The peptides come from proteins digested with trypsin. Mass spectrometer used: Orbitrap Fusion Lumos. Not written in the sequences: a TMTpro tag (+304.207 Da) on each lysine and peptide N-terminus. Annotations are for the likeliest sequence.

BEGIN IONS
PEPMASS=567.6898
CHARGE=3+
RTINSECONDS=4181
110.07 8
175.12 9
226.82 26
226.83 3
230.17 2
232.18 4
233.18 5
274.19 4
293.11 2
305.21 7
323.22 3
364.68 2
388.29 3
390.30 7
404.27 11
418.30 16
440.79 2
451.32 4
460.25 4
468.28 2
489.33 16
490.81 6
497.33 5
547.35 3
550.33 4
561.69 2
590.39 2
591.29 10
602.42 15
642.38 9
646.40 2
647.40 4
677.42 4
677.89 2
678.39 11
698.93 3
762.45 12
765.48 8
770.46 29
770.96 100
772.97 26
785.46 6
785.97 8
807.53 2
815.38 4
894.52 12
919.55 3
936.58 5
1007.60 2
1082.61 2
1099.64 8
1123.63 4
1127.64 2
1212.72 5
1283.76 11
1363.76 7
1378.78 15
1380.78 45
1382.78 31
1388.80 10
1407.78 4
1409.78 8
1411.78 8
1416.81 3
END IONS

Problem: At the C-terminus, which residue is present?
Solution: R, that is, arginine.

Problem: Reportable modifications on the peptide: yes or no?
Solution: No reportable modification.

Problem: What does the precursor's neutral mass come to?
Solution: The expression (m/z − 1.00728) × 3 evaluates to 1700.048 Da.

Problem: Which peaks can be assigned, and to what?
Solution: 175.12 (y1 +R), 807.53 (y4 +LSK), 404.27 (y4++), 936.58 (y5 +E), 1099.64 (y6 +Y), 1212.72 (y7 +L), 1283.76 (y8 +A), 642.38 (y8++), 418.30 (b1 +I), 489.33 (b2 +A), 602.42 (b3 +L), 765.48 (b4 +Y), 894.52 (b5 +E), 1007.60 (b6 +L), 590.39 (y2-NH3), 677.42 (y3-NH3), 919.55 (y5-NH3), 1082.61 (y6-NH3), 390.30 (a1), 561.69 (precursor-H2O+++), 305.21 (tag ion)

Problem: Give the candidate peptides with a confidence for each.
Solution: IALYELSKR - 0.99

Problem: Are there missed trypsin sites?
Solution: 1 missed: after K8.